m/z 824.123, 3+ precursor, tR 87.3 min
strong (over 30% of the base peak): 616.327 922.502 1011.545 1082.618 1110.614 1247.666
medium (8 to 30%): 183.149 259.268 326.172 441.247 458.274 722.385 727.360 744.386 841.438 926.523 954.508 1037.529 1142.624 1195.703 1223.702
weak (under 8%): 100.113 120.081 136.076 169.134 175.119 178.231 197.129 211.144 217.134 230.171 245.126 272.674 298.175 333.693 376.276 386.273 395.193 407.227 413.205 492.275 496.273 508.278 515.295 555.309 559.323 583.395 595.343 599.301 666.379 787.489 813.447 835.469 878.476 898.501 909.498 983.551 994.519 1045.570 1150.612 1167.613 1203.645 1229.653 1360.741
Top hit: (tmt)-RDDQPIGVIPIDSIYTPVSR (99%)
Calculated mass: 2469.3430 Da
Share of listed intensity explained: 79%
Cleavages seen: 15 of 19
From protein: DNA-directed RNA polymerase subunit alpha (rpoA, P20429)
Species: Bacillus subtilis
Observed mass: 2469.347 Da
Residues whose order the peaks leave open: I6-G7, P17-S19
Annotated peaks:
136.076  imm(Y)
169.134  int PV-CO
175.119  y1+
183.149  int PI-CO
197.129  int PV
211.144  int PI
230.171  whole tag
245.126  y2-NH3+
298.175  int TPV
326.172  int PID
386.273  b1+
413.205  int PIDS
441.247  y4-NH3+
458.274  y4+
559.323  y5+
599.301  b3-NH3+
616.327  b3+
722.385  y6+
727.360  b4-NH3+
744.386  b4+
813.447  a5+
835.469  y7+
841.438  b5+
922.502  y8+
983.551  a7+
994.519  b7-NH3+
1011.545  b7+
1037.529  y9+
1082.618  a8+
1110.614  b8+
1150.612  y10+
1195.703  a9+
1223.702  b9+
1229.653  y11-H2O+
1247.666  y11+
1360.741  y12+

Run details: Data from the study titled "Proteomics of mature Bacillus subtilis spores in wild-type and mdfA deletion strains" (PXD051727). Species: Bacillus subtilis PY79. Conditions of this sample: strain: PY79; material: mature spores; extract: high pH reversed-phase peptide fraction; fraction: 3. Peptides were produced with trypsin as the protease. Acquisition instrument: Orbitrap Fusion.